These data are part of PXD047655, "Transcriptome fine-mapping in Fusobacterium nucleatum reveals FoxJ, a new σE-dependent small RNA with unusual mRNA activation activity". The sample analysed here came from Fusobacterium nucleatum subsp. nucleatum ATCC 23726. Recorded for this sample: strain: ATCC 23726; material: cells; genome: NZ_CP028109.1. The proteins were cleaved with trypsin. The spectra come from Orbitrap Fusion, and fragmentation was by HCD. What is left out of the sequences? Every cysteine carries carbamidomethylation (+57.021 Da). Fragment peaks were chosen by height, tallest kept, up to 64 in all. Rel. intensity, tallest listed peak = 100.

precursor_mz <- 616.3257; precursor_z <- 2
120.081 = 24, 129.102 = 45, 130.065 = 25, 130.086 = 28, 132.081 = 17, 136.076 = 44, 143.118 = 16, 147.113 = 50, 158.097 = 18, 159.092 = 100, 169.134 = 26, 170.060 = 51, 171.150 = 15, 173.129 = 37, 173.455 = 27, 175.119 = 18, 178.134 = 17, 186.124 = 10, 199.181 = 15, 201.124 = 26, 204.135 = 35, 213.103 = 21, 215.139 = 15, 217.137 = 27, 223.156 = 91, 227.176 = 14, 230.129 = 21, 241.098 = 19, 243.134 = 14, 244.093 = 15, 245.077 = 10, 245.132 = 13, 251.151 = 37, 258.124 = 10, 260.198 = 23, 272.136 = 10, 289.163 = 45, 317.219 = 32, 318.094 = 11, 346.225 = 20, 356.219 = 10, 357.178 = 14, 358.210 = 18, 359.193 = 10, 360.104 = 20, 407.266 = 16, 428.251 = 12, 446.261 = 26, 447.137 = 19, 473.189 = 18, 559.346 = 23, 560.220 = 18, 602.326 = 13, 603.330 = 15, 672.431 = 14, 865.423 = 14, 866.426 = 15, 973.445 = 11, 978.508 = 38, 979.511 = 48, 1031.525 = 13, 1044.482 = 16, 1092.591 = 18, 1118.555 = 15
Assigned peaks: {"147.113": "y1", "129.102": "y1-H2O", "173.129": "a2", "204.135": "y2", "317.219": "y3", "130.086": "y1-NH3", "446.261": "y4", "201.124": "b2", "559.346": "y5", "360.104": "internal DDE", "447.137": "internal SDDE", "473.189": "internal DDEI", "560.220": "b5", "1118.555": "y10", "672.431": "y6", "1031.525": "y9", "428.251": "y4-H2O", "318.094": "internal SDD", "356.219": "internal EII", "186.124": "y2-H2O"}
Best candidate: LSDDEIIEIGK, probability 0.99
Mods: none
Chemical formula: C53H90N12O21
Matched intensity: 30%
Cleavages seen: 8 of 10
Observed mass: 1230.637 Da